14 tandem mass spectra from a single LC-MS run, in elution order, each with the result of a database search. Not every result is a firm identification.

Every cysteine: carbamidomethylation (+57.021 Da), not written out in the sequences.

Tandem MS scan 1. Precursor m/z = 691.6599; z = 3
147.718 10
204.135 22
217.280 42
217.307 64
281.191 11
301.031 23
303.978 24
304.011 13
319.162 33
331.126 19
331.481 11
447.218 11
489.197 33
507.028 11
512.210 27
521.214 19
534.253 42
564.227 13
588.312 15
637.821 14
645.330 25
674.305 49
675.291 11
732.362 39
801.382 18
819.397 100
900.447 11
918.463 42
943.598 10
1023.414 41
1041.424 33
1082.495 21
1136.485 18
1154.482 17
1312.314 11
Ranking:
#1 EQSHTNADGTIVSSGTNTPR with an M+1 precursor [90%]
Formula: C82H134N28O35
Calculated mass: 2070.9566 Da
Cleavages seen: 6 of 19
Protein match: non-specific serine/threonine protein kinase (csnk2a2b, E7FCZ6)
Protein positions: 331-350
Identified fragments: 588.312 [y5]; 645.330 [y6 +G]; 732.362 [y7 +S]; 819.397 [y8 +S]; 918.463 [y9 +V]; 1041.424 [b10]; 521.214 [b10++]; 801.382 [y8-H2O]; 900.447 [y9-H2O]; 1023.414 [b10-H2O]; 512.210 [b10-H2O++]; 1136.485 [b11-H2O]

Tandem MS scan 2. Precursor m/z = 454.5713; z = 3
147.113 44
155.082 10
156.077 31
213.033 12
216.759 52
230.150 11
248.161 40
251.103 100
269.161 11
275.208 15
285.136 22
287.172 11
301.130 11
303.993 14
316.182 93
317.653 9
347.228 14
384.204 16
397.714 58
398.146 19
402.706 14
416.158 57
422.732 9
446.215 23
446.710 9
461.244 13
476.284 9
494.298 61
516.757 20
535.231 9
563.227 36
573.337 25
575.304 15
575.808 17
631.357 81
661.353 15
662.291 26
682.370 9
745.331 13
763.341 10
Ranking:
#1 NPPDIGGHPSTIR with an M+1 precursor [80%]
Identified fragments: 476.284 [y4]; 573.337 [y5 +P]; 287.172 [y5++]; 575.304 [y11++]; 575.808 [y11++ 13C]

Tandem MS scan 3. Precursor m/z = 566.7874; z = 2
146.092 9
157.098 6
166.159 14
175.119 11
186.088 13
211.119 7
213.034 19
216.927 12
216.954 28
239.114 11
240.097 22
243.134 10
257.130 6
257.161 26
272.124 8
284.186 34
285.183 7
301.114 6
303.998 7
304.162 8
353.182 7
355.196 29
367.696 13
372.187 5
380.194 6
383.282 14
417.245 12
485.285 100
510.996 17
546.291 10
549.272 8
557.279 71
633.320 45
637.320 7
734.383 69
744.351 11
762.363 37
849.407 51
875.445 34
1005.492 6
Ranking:
#1 QQLESELER with an M+1 precursor [99%]
Formula: C46H78N14O19
Calculated mass: 1130.5568 Da
Cleavages seen: 7 of 8
Protein match: Kinectin 1 (ktn1, E7F049)
Protein positions: 1105-1113
Identified fragments: 175.119 [y1 +R]; 304.162 [y2 +E]; 417.245 [y3 +L]; 546.291 [y4 +E]; 633.320 [y5 +S]; 762.363 [y6 +E]; 875.445 [y7 +L]; 744.351 [y6-H2O]; 239.114 [b2-H2O]; 240.097 [b2-NH3]; 353.182 [b3-NH3]; 557.279 [p-H2O++]

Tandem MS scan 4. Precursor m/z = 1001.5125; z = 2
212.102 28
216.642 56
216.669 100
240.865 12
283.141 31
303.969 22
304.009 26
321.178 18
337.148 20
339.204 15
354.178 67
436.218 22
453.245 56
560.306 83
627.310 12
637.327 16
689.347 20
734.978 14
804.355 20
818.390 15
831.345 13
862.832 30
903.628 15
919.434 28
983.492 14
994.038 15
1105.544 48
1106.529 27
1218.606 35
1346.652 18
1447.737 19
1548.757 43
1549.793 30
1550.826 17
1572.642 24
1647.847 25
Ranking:
#1 NPAAVTTQLSVTEEPAASSK with an M+1 precursor [99%]
Formula: C84H141N23O33
Calculated mass: 2000.0062 Da
Cleavages seen: 12 of 19
Protein match: Solute carrier family 12 member 5 isoform X1 (slc12a5a, A0AC58JWE2)
Protein positions: 967-986
Identified fragments: 321.178 [y3 +SSK]; 560.306 [y6 +PAA]; 689.347 [y7 +E]; 818.390 [y8 +E]; 919.434 [y9 +T]; 1105.544 [y11 +SV]; 1218.606 [y12 +L]; 1447.737 [y14 +TQ]; 1548.757 [y15 +T]; 1647.847 [y16 +V]; 212.102 [b2 +NP]; 283.141 [b3 +A]; 354.178 [b4 +A]; 453.245 [b5 +V]; 337.148 [b4-NH3]; 436.218 [b5-NH3]; 637.327 [b7-H2O]; 339.204 [internal PAAV]

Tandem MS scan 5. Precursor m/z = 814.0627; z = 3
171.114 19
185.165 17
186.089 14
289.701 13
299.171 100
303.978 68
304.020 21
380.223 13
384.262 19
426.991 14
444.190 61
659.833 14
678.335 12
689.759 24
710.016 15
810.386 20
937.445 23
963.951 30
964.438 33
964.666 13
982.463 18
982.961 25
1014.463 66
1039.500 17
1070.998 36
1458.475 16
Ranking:
#1 IGQITTEQM(+15.99)HTFVQNNFTSAR with an M+1 precursor [90%]
Formula: C104H163N31O35S
Calculated mass: 2438.1649 Da
Cleavages seen: 5 of 20
Protein match: Cytochrome b-c1 complex subunit 2, mitochondrial (uqcrc2b, Q6IQ59)
Protein positions: 198-218
Identified fragments: 937.445 [y8]; 963.951 [y16++]; 1014.463 [y17++ +T]; 1070.998 [y18++ +I]; 171.114 [b2 +IG]; 299.171 [b3 +Q]; 982.463 [y17-CH4SO++]; 982.961 [y17-CH4SO++ 13C]

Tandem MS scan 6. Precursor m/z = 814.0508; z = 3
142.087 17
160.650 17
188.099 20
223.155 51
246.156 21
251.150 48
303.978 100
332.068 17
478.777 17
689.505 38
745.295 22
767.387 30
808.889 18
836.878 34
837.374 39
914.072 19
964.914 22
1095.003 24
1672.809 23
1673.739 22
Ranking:
#1 HIMSAAGVPIIEGYHGDDQSDAR with an M+1 precursor [60%]
Identified fragments: 246.156 [y2 +AR]; 836.878 [y15++]; 1095.003 [y21++]; 251.150 [b2 +HI]; 767.387 [b8]; 223.155 [a2]; 837.374 [y15++ 13C]

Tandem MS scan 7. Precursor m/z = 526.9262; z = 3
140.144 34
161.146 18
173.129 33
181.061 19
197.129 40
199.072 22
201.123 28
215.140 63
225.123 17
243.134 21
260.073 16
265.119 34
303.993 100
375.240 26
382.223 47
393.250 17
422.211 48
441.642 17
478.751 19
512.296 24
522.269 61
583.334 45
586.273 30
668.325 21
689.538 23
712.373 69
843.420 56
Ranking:
#1 ELYESLMEAHLSR with an M+1 precursor [99%]
Formula: C68H108N18O23S
Calculated mass: 1576.7555 Da
Cleavages seen: 8 of 12
Protein match: Protein MIX23 (mix23, Q6PBK1)
Protein positions: 55-67
Identified fragments: 375.240 [y3 +LSR]; 512.296 [y4 +H]; 583.334 [y5 +A]; 712.373 [y6 +E]; 843.420 [y7 +M]; 422.211 [y7++]; 478.751 [y8++ +L]; 522.269 [y9++ +S]; 668.325 [y11++ +YE]; 243.134 [b2 +EL]; 225.123 [b2-H2O]; 215.140 [a2]; 173.129 [internal SL-CO]; 201.123 [internal SL]

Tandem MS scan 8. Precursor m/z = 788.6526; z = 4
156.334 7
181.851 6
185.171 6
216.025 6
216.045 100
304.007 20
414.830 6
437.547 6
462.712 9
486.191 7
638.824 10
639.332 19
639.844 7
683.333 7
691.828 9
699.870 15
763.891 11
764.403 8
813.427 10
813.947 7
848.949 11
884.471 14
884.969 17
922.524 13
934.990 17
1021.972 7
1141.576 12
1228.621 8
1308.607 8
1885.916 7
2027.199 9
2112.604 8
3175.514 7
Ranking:
#1 SALHNDAVDSSALTAAVQGLSPDQQQELRK with an M+2 precursor [90%]
Formula: C131H217N41O49
Calculated mass: 3148.5749 Da
Cleavages seen: 8 of 29
Protein match: Regulator of microtubule dynamics protein 3 (rmdn3, Q5TYQ9)
Protein positions: 46-75
Identified fragments: 1141.576 [y9]; 1228.621 [y10 +S]; 699.870 [y12++ +GL]; 763.891 [y13++ +Q]; 813.427 [y14++ +V]; 848.949 [y15++ +A]; 884.471 [y16++ +A]; 934.990 [y17++ +T]; 691.828 [b14++]; 884.969 [y16++ 13C]

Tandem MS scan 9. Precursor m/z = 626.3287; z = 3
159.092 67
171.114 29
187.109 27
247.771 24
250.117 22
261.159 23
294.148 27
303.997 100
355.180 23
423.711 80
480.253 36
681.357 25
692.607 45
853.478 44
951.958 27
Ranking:
#1 HLTVEEHILFYSLM(+15.99)K with an M+1 precursor [60%]
Identified fragments: 294.148 [y2 +M(+15.99)K]; 355.180 [b6++]; 423.711 [b7++ +H]; 480.253 [b8++ +I]; 853.478 [y7-CH4SO]

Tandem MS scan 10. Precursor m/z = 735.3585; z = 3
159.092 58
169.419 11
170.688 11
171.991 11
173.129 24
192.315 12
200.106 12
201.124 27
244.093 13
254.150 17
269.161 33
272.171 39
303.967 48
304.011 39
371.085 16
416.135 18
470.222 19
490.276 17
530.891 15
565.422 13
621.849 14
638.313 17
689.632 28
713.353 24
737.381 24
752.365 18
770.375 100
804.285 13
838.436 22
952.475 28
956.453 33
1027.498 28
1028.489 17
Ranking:
#1 ATVLM(+15.99)TDINEFNTVNDVYK with an M+1 precursor [60%]
Identified fragments: 638.313 [y5]; 737.381 [y6 +V]; 838.436 [y7 +T]; 952.475 [y8 +N]; 254.150 [b3-H2O]

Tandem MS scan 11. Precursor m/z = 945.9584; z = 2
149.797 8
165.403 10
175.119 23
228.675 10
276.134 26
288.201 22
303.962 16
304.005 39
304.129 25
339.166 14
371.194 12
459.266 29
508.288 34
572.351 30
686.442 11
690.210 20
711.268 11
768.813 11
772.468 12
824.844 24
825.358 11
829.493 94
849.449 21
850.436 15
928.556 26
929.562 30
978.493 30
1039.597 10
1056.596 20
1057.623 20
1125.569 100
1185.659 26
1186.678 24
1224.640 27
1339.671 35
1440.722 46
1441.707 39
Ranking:
#1 SSFQTDVFENNIGYLR with an M+1 precursor [99%]
Formula: C84H124N22O28
Calculated mass: 1888.8955 Da
Cleavages seen: 9 of 15
Protein match: Retinol-binding protein 3 isoform X1 (rbp3, A0AC58GUV7)
Protein positions: 409-424
Identified fragments: 175.119 [y1 +R]; 288.201 [y2 +L]; 508.288 [y4 +GY]; 849.449 [y7 +NNI]; 978.493 [y8 +E]; 1125.569 [y9 +F]; 1224.640 [y10 +V]; 1339.671 [y11 +D]; 1440.722 [y12 +T]; 304.129 [b3-H2O]

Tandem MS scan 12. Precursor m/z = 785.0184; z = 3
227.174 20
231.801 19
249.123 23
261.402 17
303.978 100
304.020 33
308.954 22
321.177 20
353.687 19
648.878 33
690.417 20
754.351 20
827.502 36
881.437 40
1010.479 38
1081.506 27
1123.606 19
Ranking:
#1 EFTGFDALENM(+15.99)AEGDQFLSSK with an M+1 precursor [60%]
Identified fragments: 321.177 [y3 +SSK]; 881.437 [y8]; 1010.479 [y9 +E]; 1081.506 [y10 +A]; 249.123 [a2]

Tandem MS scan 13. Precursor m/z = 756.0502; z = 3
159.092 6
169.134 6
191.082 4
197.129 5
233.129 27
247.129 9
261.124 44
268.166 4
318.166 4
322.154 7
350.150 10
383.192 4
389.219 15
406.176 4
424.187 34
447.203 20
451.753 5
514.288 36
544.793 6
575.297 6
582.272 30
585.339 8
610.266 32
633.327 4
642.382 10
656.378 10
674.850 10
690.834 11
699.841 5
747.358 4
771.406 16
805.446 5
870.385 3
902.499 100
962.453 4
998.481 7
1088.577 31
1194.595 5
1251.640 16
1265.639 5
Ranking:
#1 RFEETGLELSELIDEENLK with an M+2 precursor [55%]
Identified fragments: 747.358 [y6]; 962.453 [b8]

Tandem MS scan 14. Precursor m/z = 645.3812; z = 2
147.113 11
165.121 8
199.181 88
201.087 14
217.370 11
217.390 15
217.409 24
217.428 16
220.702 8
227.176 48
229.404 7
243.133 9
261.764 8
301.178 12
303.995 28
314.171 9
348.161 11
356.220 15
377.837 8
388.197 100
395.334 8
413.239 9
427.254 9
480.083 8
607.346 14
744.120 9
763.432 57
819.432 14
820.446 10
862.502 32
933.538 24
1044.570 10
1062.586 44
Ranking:
#1 ILEAVGVFEALK with an M+1 precursor [99%]
Formula: C61H101N13O17
Calculated mass: 1287.7438 Da
Cleavages seen: 6 of 11
Protein match: Polymerase delta-interacting protein 2 (poldip2, Q6TGW1)
Protein positions: 69-80
Identified fragments: 147.113 [y1 +K]; 607.346 [y5]; 763.432 [y7 +GV]; 862.502 [y8 +V]; 933.538 [y9 +A]; 1062.586 [y10 +E]; 227.176 [b2 +IL]; 356.220 [b3 +E]; 427.254 [b4 +A]; 1044.570 [y10-H2O]; 199.181 [a2]; 201.087 [internal EA]; 243.133 [internal LE]; 314.171 [internal LEA]; 413.239 [internal LEAV]

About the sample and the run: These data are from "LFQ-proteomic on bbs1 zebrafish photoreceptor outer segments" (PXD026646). Sample origin: Danio rerio. Conditions of this sample: material: photoreceptor outer segments (retina); genotype: wild type sibling; time: adult, 5 months; extract: sucrose gradient enriched outer segments. Protease used: trypsin. The peptide ions were fragmented by HCD; the mass spectrometer was Q Exactive HF.